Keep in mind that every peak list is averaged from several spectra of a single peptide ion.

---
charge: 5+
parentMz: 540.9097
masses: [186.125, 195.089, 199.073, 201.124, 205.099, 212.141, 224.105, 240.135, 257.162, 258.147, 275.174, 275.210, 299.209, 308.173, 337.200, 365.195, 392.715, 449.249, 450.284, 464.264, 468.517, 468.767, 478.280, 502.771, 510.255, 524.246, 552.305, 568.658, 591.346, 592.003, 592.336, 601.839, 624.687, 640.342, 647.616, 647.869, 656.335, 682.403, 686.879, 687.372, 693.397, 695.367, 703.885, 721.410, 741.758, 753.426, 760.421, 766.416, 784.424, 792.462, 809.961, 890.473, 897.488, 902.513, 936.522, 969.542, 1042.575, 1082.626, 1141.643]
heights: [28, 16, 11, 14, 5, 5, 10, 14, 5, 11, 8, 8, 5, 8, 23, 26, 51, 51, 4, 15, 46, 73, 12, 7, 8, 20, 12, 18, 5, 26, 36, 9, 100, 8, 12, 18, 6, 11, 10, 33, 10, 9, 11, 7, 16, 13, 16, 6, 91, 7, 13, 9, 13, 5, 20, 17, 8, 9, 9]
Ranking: {"IGIGHPGDKNKVVGFVLGKPPVSEQK": "90%"}
Elemental formula: C123H202N34O34
Theoretical neutral mass: 2699.5123 Da
Backbone bonds with an ion: 9 of 25
Protein match: Peptidyl-tRNA hydrolase (pth, P0A7D1)
Location: 135-160
Stretches of unproven order: I1-H5, P6-K11, G14-F15, G18-K19, P21-E24, Q25-K26
Identified fragments:
275.174  y2
687.372  y6
784.424  y7
392.715  y7^2
969.542  y9
1082.626  y10
591.346  y11^2
693.397  y13^2
792.462  y15^2
741.758  y21^3
478.280  b5
760.421  b15^2
809.961  b16^2
257.162  y2-18
258.147  y2-17
766.416  y7-18
450.284  a5
299.209  int LGK
308.173  int IGH
365.195  int GIGH
510.255  int PPVSE
640.342  int PGDKNK

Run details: The sample was taken from Escherichia coli. Note that fragmentation was by HCD.